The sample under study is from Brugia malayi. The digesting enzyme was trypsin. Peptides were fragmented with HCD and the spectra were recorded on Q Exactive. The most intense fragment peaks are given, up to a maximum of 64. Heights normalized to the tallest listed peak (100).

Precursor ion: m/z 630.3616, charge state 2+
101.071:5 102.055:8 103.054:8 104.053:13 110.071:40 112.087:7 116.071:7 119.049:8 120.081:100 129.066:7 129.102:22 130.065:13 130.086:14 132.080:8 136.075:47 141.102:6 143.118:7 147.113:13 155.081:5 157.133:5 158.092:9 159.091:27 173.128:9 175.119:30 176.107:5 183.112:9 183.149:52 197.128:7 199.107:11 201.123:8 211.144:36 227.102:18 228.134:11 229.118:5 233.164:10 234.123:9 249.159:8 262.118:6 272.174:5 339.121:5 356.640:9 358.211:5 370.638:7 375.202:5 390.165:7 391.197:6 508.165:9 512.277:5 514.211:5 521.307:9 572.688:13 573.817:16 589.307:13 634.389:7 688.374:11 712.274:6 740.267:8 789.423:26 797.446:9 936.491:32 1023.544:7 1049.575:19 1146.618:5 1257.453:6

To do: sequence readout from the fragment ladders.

The precursor, m/z 630.3616 with charge state 2+, has neutral mass 1258.709 Da.

y series, read from the C-terminus, beginning at water plus a proton (19.018):
y1 175.119: +156.101 = R
y 589.307: +414.188 = residues not identified by this step
y 688.374: +99.067 = V
y 789.423: +101.049 = T
y 936.491: +147.068 = F
y 1049.575: +113.084 = L/I
y 1146.618: +97.043 = P
What remains between the final y ion and the whole peptide (MH+)? 113.10 = L/I

Combined: LPLFTV<414.188>R. These steps give only the mass of each gap. I and L are not distinguished.

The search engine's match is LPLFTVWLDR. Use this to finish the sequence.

- WLD: calculated 414.190, observed 414.188
Total: 1258.707 Da calculated, 1258.709 Da from the precursor.

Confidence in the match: 0.99
Annotation: [(112.09, "imm(R-NH3)"), (120.08, "imm(F)"), (158.09, "y1-NH3+"), (159.09, "imm(W)"), (173.13, "internal TV-CO"), (175.12, "y1+"), (183.11, "internal TV-H2O"), (183.15, "a2+"), (201.12, "internal TV"), (211.14, "b2+"), (229.12, "internal LD"), (358.21, "internal PLF"), (573.82, "y9++"), (589.31, "y4+"), (688.37, "y5+"), (789.42, "y6+"), (936.49, "y7+"), (1049.58, "y8+"), (1146.62, "y9+")]